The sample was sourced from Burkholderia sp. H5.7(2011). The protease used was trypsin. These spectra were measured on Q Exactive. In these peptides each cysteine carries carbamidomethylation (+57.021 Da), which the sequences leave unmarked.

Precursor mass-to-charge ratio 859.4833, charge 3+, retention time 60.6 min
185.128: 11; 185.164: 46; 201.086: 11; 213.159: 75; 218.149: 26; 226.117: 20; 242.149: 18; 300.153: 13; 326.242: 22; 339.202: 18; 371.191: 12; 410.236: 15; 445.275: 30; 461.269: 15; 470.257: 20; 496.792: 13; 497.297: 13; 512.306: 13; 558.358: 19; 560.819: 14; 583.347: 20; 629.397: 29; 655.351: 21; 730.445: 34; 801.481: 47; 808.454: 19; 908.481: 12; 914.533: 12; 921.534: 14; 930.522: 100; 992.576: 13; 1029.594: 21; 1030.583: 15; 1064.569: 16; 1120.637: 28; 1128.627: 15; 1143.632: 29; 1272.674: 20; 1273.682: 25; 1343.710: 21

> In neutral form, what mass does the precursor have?
The m/z less the proton mass (1.00728), all multiplied by 3, is 2575.428 Da.

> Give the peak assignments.
y2 (218.149), y4 (445.275), y5 (558.358), y6 (629.397), y7 (730.445), y8 (801.481), y9 (930.522), y10 (1029.594), y11 (1143.632), y12 (1272.674), y13 (1343.710), b2 (213.159), b3 (326.242), b5 (512.306), b6 (583.347), b8 (808.454), b9 (921.534), b10 (992.576), b12 (1120.637), a2 (185.164), internal LA (185.128), internal AE (201.086), internal PQ (226.117), internal QL (242.149), internal LAD (300.153), internal PQL (339.202), internal LADA (371.191), internal APQL (410.236), y12 isotope (1273.682)

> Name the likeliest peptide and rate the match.
VLLADAPQLAAGLAENVEATALNIAK (secure, 99%)

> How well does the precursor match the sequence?
By calculation the m/z is 859.4813, which means an error of +2.3 ppm.